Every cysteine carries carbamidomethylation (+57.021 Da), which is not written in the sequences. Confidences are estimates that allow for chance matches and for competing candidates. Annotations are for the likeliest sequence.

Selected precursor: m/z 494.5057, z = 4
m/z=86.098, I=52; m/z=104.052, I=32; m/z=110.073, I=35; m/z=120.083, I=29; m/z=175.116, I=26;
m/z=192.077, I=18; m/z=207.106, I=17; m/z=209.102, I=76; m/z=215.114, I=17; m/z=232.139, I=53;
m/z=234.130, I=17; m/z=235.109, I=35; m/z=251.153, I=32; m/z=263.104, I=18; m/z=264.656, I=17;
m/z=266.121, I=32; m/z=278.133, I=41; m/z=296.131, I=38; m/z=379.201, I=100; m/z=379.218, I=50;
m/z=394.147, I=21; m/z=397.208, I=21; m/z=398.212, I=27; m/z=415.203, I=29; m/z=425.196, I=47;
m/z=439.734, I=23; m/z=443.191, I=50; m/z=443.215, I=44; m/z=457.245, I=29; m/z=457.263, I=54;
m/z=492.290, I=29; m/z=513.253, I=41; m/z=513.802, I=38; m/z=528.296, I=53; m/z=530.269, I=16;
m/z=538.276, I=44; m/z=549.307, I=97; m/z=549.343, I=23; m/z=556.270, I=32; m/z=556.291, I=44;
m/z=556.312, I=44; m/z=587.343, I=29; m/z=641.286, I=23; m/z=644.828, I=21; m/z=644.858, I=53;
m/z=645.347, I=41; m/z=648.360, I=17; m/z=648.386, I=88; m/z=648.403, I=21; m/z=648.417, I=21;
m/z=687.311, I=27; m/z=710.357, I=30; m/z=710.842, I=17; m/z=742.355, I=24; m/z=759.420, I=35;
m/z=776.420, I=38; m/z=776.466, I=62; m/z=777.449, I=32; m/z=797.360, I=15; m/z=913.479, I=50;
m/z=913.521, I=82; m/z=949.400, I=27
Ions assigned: y1 +R (175.116), y2 +G (232.139), y3 +F (379.201), y4 +L (492.290), y5 +G (549.307), y6 +V (648.386), y7 +Q (776.420), y8 +H (913.479), y8++ (457.245), y9++ +I (513.802), y11++ +DF (644.828), y12++ +M (710.357), b2 +AH (209.102), b3 +S (296.131), b4 +F (443.191), b5 +L (556.291), b6 +M (687.311), b8 +DF (949.400), b11+++ +IHQ (443.215), b13++ +VG (742.355), y2-NH3 (215.114), y7-NH3 (759.420), b4-H2O (425.196), b5-H2O (538.276), a4 (415.203), internal HQ (266.121), internal FIH (398.212), immonium L/I (86.098), immonium M (104.052), immonium H (110.073), immonium F (120.083)
Top candidate: AHSFLMDFIHQVGLFGR
Match probability: 99%
PTMs: none
Molecular formula: C92H135N25O22S
Calculated mass: 1973.9934 Da
Precursor error: +0.1 ppm
Share of listed intensity explained: 57%
Bond coverage: 14 of 16
Organism: Homo sapiens
Measured neutral mass: 1973.994 Da

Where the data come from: Derived from Homo sapiens. Recorded for this sample: material: induced pluripotent stem cells; strain: 32R1-P32. Digestion: trypsin. Acquired on TripleTOF 5600.